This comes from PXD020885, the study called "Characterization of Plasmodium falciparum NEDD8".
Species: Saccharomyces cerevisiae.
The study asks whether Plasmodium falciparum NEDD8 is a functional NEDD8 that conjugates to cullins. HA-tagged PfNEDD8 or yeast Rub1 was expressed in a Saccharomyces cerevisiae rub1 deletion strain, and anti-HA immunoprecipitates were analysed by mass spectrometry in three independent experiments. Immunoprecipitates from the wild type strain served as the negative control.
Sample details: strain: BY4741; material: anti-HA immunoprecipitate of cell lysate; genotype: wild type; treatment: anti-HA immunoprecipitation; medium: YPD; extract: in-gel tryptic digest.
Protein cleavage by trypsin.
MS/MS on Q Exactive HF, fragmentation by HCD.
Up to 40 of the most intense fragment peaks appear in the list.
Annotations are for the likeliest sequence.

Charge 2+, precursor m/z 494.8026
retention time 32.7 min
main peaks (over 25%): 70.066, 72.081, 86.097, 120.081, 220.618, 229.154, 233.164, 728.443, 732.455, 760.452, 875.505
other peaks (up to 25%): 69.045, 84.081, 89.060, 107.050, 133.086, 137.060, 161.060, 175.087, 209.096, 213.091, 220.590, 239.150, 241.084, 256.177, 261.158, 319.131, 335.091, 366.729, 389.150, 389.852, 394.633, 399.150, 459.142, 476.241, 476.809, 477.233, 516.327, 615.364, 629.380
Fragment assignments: imm(P) at 70.066 | imm(V) at 72.081 | imm(L/I) at 86.097 | imm(F) at 120.081 | y2 at 229.154 | a2 at 233.164 | int(VR) at 256.177 | b2 at 261.158 | b4 at 516.327 | y5 at 629.380 | y6 at 728.443 | a6 at 732.455 | b6 at 760.452 | y7 at 875.505
Likeliest peptide: LFVRPFPL (near certain)
PTMs: none; Monoisotopic mass: 987.5906 Da; Error: +0.1 ppm; Cleavages seen: 5 of 7; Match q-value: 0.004; Protein: Serine/arginine (SR)-type shuttling mRNA binding protein NPL3 (NPL3, Q01560); Location: 127-134; Observed mass: 987.591 Da; Peptide ends: one end was not made by the enzyme; Stretches of unproven order: P5-F6, P7-L8